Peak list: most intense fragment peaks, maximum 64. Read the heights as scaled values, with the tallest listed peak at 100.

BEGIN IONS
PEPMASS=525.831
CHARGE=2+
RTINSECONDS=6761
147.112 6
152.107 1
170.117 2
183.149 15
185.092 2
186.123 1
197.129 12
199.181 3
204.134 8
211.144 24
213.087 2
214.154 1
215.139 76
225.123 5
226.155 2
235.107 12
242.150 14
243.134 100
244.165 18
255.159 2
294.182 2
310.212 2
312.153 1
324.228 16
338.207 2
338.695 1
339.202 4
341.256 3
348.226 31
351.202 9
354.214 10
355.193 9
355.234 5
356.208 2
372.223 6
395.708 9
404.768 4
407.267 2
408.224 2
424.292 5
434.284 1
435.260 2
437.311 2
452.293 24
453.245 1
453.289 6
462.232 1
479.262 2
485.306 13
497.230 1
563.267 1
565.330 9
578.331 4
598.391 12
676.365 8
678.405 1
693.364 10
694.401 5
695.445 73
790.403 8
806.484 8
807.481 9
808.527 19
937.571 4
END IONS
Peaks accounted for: 147.112 is y1 +K, 244.165 is y2 +P, 372.223 is y3 +Q, 485.306 is y4 +I, 598.391 is y5 +L, 695.445 is y6 +P, 348.226 is y6^2, 808.527 is y7 +L, 404.768 is y7^2, 937.571 is y8 +E, 243.134 is b2 +LE, 226.155 is y2-H2O, 354.214 is y3-H2O, 355.193 is y3-NH3, 225.123 is b2-H2O, 338.207 is b3-H2O, 435.260 is b4-H2O, 215.139 is a2, 183.149 is internal LP-CO, 211.144 is internal LP, 214.154 is internal IQ-CO, 242.150 is internal IQ, 324.228 is internal LPL, 339.202 is internal IQP, 355.234 is internal LIQ, 437.311 is internal LPLI
Possible peptides:
- LELPLIQPK, 0.99
PTMs: none | Chemical formula: C50H87N11O13 | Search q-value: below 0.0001 | Protein: Stress response protein (B9G79_17175, A0A1Z3NCK0) | Residues: 110-118 | Organism: Bdellovibrio bacteriovorus

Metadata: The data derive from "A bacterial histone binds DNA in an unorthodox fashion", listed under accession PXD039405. Experimental condition: organism: Bdellovibrio bacteriovorus; material: cells; extract: whole cell extract; method: Q Exactive, HCD, 120 min gradient. The digest was prepared with trypsin. The spectra were recorded with HCD fragmentation.